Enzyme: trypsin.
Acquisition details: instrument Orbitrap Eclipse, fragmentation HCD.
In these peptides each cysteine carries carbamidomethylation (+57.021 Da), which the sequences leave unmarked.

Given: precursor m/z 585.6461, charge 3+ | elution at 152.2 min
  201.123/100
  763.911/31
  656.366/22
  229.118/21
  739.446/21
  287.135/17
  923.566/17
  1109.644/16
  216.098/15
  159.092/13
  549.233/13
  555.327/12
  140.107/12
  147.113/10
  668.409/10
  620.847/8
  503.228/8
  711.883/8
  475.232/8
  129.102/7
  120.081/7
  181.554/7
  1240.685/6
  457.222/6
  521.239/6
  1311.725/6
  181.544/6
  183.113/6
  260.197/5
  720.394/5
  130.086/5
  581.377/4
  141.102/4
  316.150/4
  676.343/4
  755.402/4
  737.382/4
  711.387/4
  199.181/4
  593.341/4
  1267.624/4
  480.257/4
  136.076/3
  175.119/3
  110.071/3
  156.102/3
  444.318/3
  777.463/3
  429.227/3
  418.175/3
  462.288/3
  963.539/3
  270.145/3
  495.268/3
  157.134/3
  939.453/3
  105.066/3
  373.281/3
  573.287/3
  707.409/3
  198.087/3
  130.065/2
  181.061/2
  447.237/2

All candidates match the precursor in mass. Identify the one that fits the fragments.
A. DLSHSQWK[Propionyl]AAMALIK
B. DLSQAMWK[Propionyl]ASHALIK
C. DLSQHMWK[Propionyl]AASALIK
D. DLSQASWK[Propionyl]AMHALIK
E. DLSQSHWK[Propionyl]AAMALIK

B

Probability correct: 0.90
Annotation:
110.07  H immonium
129.10  y1-H2O
130.09  y1-NH3
147.11  y1
159.09  W immonium
198.09  internal-SQ-H2O
201.12  a2
216.10  internal-SQ
229.12  b2
260.20  y2
287.14  internal-SQA
316.15  b3
373.28  y3
418.18  internal-SQAM
444.32  y4
462.29  y8^2
480.26  internal-K[Propionyl]ASH
555.33  y9^2
573.29  internal-AMWK[Propionyl]
581.38  y5
620.85  y10^2
656.37  y11^2
668.41  y6
711.39  y12-H2O^2
711.88  y12-NH3^2
720.39  y12^2
739.45  y7
755.40  y13-NH3^2
763.91  y13^2
923.57  y8
1109.64  y9
1240.69  y10
1311.73  y11